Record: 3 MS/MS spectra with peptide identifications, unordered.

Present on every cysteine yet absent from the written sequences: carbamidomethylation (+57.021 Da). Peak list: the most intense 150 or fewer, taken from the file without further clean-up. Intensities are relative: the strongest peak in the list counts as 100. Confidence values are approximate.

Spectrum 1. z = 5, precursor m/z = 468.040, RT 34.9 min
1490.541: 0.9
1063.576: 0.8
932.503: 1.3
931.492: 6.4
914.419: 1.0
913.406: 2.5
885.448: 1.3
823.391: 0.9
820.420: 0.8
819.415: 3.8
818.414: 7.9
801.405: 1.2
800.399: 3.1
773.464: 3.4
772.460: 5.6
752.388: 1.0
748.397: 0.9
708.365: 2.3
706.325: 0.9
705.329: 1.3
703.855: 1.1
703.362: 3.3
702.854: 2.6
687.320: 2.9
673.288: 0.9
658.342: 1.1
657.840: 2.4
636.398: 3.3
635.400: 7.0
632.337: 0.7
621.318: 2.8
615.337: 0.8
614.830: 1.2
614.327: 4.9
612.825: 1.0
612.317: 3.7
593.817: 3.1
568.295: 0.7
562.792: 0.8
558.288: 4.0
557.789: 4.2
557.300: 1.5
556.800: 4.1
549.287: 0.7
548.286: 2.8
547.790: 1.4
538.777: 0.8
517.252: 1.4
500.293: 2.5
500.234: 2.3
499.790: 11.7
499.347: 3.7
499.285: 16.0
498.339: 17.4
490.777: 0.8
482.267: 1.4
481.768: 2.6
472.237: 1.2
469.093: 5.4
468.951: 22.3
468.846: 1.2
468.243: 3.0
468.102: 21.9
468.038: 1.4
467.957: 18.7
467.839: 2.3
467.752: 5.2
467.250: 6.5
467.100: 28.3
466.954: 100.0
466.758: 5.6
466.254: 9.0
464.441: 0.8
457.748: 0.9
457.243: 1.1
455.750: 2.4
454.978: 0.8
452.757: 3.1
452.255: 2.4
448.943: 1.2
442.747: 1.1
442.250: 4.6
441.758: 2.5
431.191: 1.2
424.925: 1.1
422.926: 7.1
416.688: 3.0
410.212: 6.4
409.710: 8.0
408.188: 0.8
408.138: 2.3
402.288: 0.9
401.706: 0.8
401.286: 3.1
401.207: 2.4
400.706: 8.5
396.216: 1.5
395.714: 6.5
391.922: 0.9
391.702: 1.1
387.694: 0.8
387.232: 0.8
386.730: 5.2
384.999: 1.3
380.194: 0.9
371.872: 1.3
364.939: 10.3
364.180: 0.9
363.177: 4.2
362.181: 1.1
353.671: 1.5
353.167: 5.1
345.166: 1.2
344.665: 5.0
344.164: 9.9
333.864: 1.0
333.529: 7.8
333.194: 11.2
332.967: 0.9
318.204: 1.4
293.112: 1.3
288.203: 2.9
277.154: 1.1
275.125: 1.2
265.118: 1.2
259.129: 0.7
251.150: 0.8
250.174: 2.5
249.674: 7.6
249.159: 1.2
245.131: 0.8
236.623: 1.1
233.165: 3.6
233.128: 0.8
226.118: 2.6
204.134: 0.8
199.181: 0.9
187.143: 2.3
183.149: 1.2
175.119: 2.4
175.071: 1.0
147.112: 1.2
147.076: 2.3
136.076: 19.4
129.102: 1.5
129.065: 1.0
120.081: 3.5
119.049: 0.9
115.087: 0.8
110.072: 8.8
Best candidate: HLEHSTIIYEDPQHHPLLR isolated at M+1
How sure: 0.90
Close rivals: none
Fragment assignments:
m/z 136.076: immonium Y
m/z 498.339: y4
m/z 499.285: y8²⁺
m/z 499.790: y8²⁺ 13C
m/z 333.194: y8³⁺
m/z 344.164: b6-H2O²⁺
m/z 466.254: b8²⁺
m/z 110.072: immonium H
m/z 400.706: b7-H2O²⁺
m/z 409.710: b7²⁺
m/z 818.414: b7
m/z 333.529: y8³⁺ 13C
m/z 249.674: y4²⁺
m/z 635.400: y5
m/z 410.212: b7²⁺ 13C
m/z 931.492: b8
m/z 772.460: y6
m/z 466.758: b8²⁺ 13C
m/z 386.730: y6²⁺
m/z 353.167: b6²⁺
m/z 344.665: b6-H2O²⁺ 13C
m/z 442.250: y7-NH3²⁺
m/z 363.177: int(PQH)
m/z 556.800: y9²⁺
m/z 819.415: b7 13C
m/z 499.347: y4 13C
m/z 773.464: y6 13C
m/z 636.398: y5 13C
m/z 800.399: b7-H2O
m/z 401.286: y3
m/z 687.320: b6-H2O
m/z 288.203: y2
m/z 548.286: y9-NH3²⁺
m/z 621.318: y10²⁺
m/z 226.118: int(PQ)
m/z 702.854: y11²⁺
m/z 250.174: y4²⁺ 13C
m/z 500.293: y8²⁺ 13C2
m/z 175.119: y1
m/z 401.207: b7-H2O²⁺ 13C
m/z 500.234: int(PQHH)
m/z 408.138: int(YED)
m/z 557.300: y9²⁺ 13C
m/z 353.671: b6²⁺ 13C
m/z 517.252: b4
m/z 547.790: b9²⁺
m/z 318.204: y5²⁺
m/z 705.329: b6
m/z 932.503: b8 13C
m/z 293.112: int(YE)
m/z 275.125: int(HH)
m/z 801.405: b7-H2O 13C
m/z 265.118: int(YE-CO)
m/z 345.166: b6-H2O²⁺ 13C2
m/z 249.159: int(IY-CO)
m/z 457.243: b8-H2O²⁺
m/z 277.154: int(IY)
m/z 362.181: b3-H2O
m/z 333.864: y8³⁺ 13C2
m/z 380.194: b3
m/z 457.748: b8-H2O²⁺ 13C
m/z 402.288: y3 13C
m/z 364.180: int(PQH) 13C
m/z 490.777: y8-NH3²⁺
m/z 820.420: b7 13C2
m/z 538.777: b9-H2O²⁺
m/z 464.441: precursor-NH3⁵⁺
m/z 387.232: y6²⁺ 13C
m/z 251.150: b2
m/z 401.706: b7-H2O²⁺ 13C2
m/z 259.129: b4²⁺

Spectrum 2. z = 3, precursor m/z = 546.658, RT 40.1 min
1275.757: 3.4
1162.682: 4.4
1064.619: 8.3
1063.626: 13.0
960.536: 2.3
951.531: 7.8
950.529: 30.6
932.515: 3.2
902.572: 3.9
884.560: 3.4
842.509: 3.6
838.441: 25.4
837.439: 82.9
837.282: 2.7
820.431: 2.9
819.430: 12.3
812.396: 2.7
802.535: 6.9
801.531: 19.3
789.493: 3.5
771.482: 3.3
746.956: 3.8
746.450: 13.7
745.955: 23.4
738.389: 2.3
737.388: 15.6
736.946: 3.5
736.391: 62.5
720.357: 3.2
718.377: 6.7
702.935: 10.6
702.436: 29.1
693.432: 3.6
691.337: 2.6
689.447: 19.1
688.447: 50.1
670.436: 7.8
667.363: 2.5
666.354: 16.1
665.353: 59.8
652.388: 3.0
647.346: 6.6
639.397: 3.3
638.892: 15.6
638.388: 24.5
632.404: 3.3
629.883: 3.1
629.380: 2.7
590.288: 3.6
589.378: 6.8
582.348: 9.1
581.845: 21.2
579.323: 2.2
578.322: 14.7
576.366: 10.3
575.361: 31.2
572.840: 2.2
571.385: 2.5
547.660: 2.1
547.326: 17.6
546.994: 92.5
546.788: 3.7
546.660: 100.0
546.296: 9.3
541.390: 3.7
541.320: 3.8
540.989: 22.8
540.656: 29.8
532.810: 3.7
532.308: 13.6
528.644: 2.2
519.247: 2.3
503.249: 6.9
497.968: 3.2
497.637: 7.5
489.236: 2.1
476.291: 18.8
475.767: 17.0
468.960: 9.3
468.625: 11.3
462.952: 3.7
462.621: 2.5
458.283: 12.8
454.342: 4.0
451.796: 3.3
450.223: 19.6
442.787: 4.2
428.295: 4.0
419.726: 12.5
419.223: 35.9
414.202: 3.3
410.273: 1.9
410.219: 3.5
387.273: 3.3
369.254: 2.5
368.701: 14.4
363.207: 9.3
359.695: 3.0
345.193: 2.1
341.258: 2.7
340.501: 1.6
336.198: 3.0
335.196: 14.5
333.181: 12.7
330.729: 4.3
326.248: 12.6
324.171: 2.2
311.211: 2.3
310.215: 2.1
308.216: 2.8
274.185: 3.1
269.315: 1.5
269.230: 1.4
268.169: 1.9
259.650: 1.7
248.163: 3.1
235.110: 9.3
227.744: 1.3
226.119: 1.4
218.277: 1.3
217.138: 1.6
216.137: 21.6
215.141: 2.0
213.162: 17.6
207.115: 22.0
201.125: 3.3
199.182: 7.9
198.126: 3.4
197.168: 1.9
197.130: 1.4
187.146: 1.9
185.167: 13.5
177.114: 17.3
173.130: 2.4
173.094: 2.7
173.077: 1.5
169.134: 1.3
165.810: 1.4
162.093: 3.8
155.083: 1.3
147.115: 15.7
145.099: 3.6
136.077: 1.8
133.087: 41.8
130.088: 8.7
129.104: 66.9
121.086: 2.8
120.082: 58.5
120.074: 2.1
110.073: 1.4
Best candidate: FSKLVLLTASKDSTK
How sure: 0.99
Close rivals: none
Fragment assignments:
m/z 546.660: precursor³⁺
m/z 546.994: precursor³⁺ 13C
m/z 837.439: y8
m/z 129.104: y1-H2O
m/z 736.391: y7
m/z 665.353: y6
m/z 120.082: immonium F
m/z 688.447: b6
m/z 419.223: y8²⁺
m/z 575.361: b5
m/z 950.529: y9
m/z 540.656: precursor-H2O³⁺
m/z 702.436: y13²⁺
m/z 838.441: y8 13C
m/z 638.388: y12²⁺
m/z 745.955: y14²⁺
m/z 540.989: precursor-H2O³⁺ 13C
m/z 207.115: a2
m/z 216.137: int(SK)
m/z 581.845: y11²⁺
m/z 450.223: y4
m/z 801.531: b7
m/z 689.447: b6 13C
m/z 476.291: b4
m/z 213.162: int(LV)
m/z 547.326: precursor³⁺ 13C2
m/z 475.767: y9²⁺
m/z 666.354: y6 13C
m/z 147.115: y1
m/z 638.892: y12²⁺ 13C
m/z 737.388: y7 13C
m/z 578.322: y5
m/z 335.196: y3
m/z 368.701: y7²⁺
m/z 746.450: y14²⁺ 13C
m/z 532.308: y10²⁺
m/z 185.167: int(LV-CO)
m/z 458.283: b4-H2O
m/z 333.181: y6²⁺
m/z 326.248: int(LVL)
m/z 419.726: y8²⁺ 13C
m/z 819.430: y8-H2O
m/z 468.625: y13³⁺
m/z 702.935: y13²⁺ 13C
m/z 576.366: b5 13C
m/z 363.207: b3
m/z 235.110: b2
m/z 468.960: y13³⁺ 13C
m/z 582.348: y11²⁺ 13C
m/z 130.088: y1-NH3
m/z 670.436: b6-H2O
m/z 951.531: y9 13C
m/z 497.637: y14³⁺
m/z 802.535: b7 13C
m/z 718.377: y7-H2O
m/z 647.346: y6-H2O
m/z 1162.682: y11
m/z 442.787: b8-H2O²⁺
m/z 454.342: int(KLVL)
m/z 902.572: b8
m/z 746.956: y14²⁺ 13C2
m/z 541.320: precursor-H2O³⁺ 13C2
m/z 532.810: y10²⁺ 13C
m/z 693.432: y13-H2O²⁺
m/z 145.099: int(TA-CO)
m/z 736.946: y14-H2O²⁺
m/z 410.219: y8-H2O²⁺
m/z 198.126: int(SK-H2O)
m/z 884.560: b8-H2O
m/z 1275.757: y12
m/z 451.796: b8²⁺
m/z 639.397: y12²⁺ 13C2
m/z 497.968: y14³⁺ 13C
m/z 932.515: y9-H2O
m/z 248.163: y2
m/z 629.883: y12-H2O²⁺ 13C
m/z 652.388: b12²⁺
m/z 336.198: y3 13C
m/z 359.695: y7-H2O²⁺
m/z 820.431: y8-H2O 13C
m/z 121.086: immonium F 13C
m/z 629.380: y12-H2O²⁺
m/z 173.094: int(TA)
m/z 341.258: int(KLV)
m/z 667.363: y6 13C2
m/z 738.389: y7 13C2
m/z 579.323: y5 13C
m/z 324.171: y6-H2O²⁺
m/z 572.840: y11-H2O²⁺
m/z 345.193: b3-H2O
m/z 547.660: precursor³⁺ 13C3
m/z 215.141: int(LT)
m/z 187.146: int(LT-CO)
m/z 217.138: int(SK) 13C
m/z 197.130: int(LT-H2O)
m/z 155.083: int(TA-H2O)

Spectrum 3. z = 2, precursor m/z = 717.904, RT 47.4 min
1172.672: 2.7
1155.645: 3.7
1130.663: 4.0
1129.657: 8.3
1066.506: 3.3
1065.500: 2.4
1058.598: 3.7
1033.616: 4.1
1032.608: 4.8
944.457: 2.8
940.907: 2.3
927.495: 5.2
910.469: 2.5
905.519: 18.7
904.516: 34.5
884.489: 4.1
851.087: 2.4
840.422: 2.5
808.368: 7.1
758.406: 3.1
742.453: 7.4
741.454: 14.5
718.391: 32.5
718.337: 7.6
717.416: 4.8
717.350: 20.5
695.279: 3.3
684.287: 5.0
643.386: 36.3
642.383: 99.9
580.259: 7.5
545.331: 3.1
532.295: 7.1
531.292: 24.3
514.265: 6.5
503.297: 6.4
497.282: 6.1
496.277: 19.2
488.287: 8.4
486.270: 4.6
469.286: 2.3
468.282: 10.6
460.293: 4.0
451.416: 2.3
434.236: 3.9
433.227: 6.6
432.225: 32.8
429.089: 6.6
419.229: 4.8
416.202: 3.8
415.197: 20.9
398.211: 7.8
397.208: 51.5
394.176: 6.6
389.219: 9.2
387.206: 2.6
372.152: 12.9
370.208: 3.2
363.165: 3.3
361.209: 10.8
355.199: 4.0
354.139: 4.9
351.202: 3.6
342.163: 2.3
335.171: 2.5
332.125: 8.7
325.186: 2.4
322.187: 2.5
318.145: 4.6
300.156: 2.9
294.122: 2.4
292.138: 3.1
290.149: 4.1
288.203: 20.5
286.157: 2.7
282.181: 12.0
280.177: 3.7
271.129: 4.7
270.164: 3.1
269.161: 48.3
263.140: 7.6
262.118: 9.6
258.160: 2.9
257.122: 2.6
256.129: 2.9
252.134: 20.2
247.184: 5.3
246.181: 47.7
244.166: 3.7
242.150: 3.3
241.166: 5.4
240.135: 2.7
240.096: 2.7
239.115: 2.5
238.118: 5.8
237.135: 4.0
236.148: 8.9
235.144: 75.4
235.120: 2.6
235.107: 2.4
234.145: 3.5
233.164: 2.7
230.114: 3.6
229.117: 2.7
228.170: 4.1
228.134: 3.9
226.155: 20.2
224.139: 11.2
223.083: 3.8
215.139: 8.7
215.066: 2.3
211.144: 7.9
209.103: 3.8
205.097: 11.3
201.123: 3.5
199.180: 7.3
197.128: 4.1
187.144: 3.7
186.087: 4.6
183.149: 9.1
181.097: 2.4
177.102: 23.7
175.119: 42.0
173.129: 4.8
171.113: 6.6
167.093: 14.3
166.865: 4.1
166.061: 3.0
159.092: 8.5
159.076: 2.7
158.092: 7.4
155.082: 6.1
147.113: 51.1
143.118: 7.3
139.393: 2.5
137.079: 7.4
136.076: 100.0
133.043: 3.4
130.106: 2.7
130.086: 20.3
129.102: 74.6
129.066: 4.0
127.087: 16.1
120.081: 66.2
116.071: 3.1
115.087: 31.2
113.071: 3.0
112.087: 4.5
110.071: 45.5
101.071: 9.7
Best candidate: (carb)-YVPKYVPLADVK
How sure: 0.98
Close rivals: none
Fragment assignments:
m/z 136.076: immonium Y
m/z 642.383: y6
m/z 129.102: y1-H2O
m/z 397.208: int(PLAD)
m/z 147.113: y1
m/z 246.181: y2
m/z 643.386: y6 13C
m/z 904.516: y8
m/z 531.292: b4
m/z 130.086: y1-NH3
m/z 496.277: int(PLADV)
m/z 905.519: y8 13C
m/z 741.454: y7
m/z 282.181: int(PLA)
m/z 361.209: y3
m/z 389.219: int(PKY)
m/z 488.287: int(VPKY)
m/z 1129.657: y10
m/z 398.211: int(PLAD) 13C
m/z 137.079: immonium Y 13C
m/z 742.453: y7 13C
m/z 532.295: b4 13C
m/z 514.265: b4-NH3
m/z 503.297: a4
m/z 497.282: int(PLADV) 13C
m/z 247.184: y2 13C
m/z 1032.608: y9
m/z 228.170: y2-H2O
m/z 1033.616: y9 13C
m/z 1130.663: y10 13C
m/z 545.331: y5
m/z 300.156: int(LAD)
m/z 130.106: y1-H2O 13C

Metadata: The sample comes from Homo sapiens. The digest was prepared with trypsin. The method of fragmentation was HCD.